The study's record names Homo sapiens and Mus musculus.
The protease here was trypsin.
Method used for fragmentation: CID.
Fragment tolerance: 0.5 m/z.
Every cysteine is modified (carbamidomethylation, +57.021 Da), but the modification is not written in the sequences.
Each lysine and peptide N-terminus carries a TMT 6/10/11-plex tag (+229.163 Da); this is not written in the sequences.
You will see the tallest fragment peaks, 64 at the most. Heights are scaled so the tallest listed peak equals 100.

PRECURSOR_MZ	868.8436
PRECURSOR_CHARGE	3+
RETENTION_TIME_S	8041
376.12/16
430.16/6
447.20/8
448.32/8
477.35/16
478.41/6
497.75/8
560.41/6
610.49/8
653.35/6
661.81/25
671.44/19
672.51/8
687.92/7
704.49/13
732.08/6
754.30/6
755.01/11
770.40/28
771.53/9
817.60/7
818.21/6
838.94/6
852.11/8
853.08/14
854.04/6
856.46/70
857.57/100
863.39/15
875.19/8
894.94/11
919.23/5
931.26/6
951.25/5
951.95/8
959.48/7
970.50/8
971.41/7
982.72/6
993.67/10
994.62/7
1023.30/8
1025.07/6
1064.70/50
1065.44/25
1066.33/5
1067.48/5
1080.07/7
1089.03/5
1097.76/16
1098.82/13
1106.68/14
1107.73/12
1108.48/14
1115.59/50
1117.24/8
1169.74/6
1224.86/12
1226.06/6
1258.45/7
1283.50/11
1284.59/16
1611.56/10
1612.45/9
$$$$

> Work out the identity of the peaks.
{"y1": 376.12, "y2": 447.20, "y3": 560.41, "y6": 856.46, "y7": 993.67, "y10(2+)": 661.81, "y12(2+)": 754.30, "b4": 671.44, "b5": 770.40, "b7": 982.72, "b8": 1097.76, "b10": 1283.50, "b14(2+)": 875.19, "b17(2+)": 1023.30, "b19(2+)": 1115.59, "b4-H2O": 653.35, "b4 isotope": 672.51, "b5 isotope": 771.53, "y7 isotope": 994.62, "b8 isotope": 1098.82}

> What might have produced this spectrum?
  SLQLVVLDADTINHPAQLAK	99%

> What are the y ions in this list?
y1, y2, y3, y6, y7, y10 and y12.